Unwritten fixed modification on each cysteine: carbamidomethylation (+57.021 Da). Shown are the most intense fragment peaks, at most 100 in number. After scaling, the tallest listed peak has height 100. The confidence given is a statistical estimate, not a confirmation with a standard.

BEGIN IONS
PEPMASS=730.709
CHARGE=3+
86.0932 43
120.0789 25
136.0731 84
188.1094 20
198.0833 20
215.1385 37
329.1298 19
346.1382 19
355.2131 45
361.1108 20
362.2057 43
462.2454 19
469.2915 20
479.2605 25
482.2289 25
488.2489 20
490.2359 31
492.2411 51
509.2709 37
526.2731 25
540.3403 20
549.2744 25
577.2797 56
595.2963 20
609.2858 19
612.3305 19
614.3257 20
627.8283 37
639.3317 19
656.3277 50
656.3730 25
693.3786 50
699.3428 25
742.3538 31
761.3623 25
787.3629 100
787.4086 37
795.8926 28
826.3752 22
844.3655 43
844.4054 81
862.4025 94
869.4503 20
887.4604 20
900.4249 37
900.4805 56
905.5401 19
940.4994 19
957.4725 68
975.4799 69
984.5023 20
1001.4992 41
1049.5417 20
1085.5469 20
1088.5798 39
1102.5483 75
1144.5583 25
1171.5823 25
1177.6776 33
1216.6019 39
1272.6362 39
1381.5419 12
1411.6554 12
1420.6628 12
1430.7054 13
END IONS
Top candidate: (-17.03)-QLGAHSPSTLLTTLMFFNTK
Certainty: 0.99
Modified residues: cyclisation to pyroglutamate on the N-terminus
Elemental formula: C100H156N24O29S
Backbone bonds with an ion: 11 of 19
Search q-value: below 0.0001
Stretches of unproven order: Q1-H5, P7-S8, L14-M15, N18-K20
Fragment matches: 120.08 is immonium F | 215.14 is int. TL | 362.21 is y3 | 462.25 is a5 | 488.25 is b10^2 | 490.24 is b5 | 492.24 is y4-17 | 509.27 is y4 | 549.27 is a6 | 577.28 is b6 | 656.33 is y5 | 693.38 is b14-18^2 | 761.36 is b8 | 844.41 is b9-18 | 862.40 is b9 | 900.48 is y7 | 957.47 is b10-18 | 975.48 is b10 | 984.50 is y8-17 | 1001.50 is y8 | 1085.55 is y9-17 | 1088.58 is b11 | 1102.55 is y9 | 1272.64 is b13-18

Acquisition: Species sampled: Homo sapiens. Protease for the digest: trypsin. Instrument: TripleTOF 5600.